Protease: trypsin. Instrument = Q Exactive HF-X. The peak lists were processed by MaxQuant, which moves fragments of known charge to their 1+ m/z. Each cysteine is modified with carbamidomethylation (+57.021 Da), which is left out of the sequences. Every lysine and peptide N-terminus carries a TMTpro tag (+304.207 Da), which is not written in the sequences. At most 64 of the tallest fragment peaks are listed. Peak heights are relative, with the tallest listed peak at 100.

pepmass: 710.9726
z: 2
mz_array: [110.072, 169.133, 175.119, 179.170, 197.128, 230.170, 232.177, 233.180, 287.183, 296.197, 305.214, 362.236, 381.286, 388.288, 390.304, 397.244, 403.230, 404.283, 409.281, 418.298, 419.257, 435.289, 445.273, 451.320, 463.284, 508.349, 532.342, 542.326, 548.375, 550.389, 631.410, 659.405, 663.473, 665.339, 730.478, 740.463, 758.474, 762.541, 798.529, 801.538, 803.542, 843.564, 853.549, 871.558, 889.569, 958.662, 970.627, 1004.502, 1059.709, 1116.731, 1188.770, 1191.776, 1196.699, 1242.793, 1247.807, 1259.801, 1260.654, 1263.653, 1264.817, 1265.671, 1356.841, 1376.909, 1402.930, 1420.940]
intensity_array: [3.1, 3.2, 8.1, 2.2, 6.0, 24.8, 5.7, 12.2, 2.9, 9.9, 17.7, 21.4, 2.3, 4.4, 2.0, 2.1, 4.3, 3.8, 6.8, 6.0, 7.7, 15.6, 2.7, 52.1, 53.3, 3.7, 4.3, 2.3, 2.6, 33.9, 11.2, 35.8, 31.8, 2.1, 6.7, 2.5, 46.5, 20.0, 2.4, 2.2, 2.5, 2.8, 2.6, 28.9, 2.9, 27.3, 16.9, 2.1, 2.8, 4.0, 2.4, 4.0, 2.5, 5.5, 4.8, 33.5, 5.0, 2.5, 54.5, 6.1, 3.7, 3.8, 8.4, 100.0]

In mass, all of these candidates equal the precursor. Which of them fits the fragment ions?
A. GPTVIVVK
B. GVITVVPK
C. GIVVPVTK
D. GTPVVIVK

Choice D, GTPVVIVK.

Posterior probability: 99%
Explained peaks: 169.133 int. PV-CO, 197.128 int. PV, 296.197 int. PVV, 305.214 whole tag, 362.236 b1, 397.244 int. TPVV, 409.281 int. PVVI, 435.289 a2, 445.273 b2-H2O, 451.320 y1, 463.284 b2, 508.349 int. PVVIV, 532.342 a3, 542.326 b3-H2O, 550.389 y2, 631.410 a4, 659.405 b4, 663.473 y3, 730.478 a5, 740.463 b5-H2O, 758.474 b5, 762.541 y4, 843.564 a6, 853.549 b6-H2O, 871.558 b6, 958.662 y6, 970.627 b7, 1059.709 y7, 1420.940 precursor